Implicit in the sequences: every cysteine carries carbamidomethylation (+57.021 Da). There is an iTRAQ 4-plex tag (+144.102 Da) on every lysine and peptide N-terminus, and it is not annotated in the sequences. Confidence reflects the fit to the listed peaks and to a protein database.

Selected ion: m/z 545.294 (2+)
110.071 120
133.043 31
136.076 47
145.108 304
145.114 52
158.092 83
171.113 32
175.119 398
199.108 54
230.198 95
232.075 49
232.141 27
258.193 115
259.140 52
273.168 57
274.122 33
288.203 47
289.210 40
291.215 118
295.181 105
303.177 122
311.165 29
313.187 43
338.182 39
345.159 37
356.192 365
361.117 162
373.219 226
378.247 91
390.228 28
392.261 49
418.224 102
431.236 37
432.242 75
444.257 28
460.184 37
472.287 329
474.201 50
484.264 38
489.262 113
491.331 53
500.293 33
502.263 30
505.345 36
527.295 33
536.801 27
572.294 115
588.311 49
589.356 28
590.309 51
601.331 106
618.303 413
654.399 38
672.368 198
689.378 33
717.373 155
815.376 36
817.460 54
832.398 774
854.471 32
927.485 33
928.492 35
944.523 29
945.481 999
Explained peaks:
m/z 133.043: imm. C(cam)
m/z 145.108: cleaved tag
m/z 158.092: y1-NH3
m/z 171.113: PT-CO internal
m/z 175.119: y1
m/z 199.108: PT internal
m/z 230.198: a1
m/z 232.075: CA internal
m/z 258.193: b1
m/z 259.140: y2-NH3
m/z 356.192: y3-NH3
m/z 361.117: CAE internal
m/z 373.219: y3
m/z 390.228: a2
m/z 418.224: b2
m/z 460.184: CAEV internal
m/z 472.287: y4
m/z 489.262: b3
m/z 590.309: a4
m/z 601.331: y5
m/z 618.303: b4
m/z 672.368: y6
m/z 689.378: a5
m/z 717.373: b5
m/z 815.376: y7-NH3
m/z 832.398: y7
Suggested sequence: LCAEVPTR
Conf.: 0.99
Mods: only the fixed ones; Share of listed intensity explained: 60%; Protein's organism: Mus musculus; Neutral mass: 1088.573 Da; Residues whose order the peaks leave open: P6-T7

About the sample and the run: The sample under study is from Mus musculus. The sample: material: sperm; itraq mix: Cmtm4 knockout and wild type. Peptides were generated by digestion with trypsin. Mass spectrometer: Q Exactive.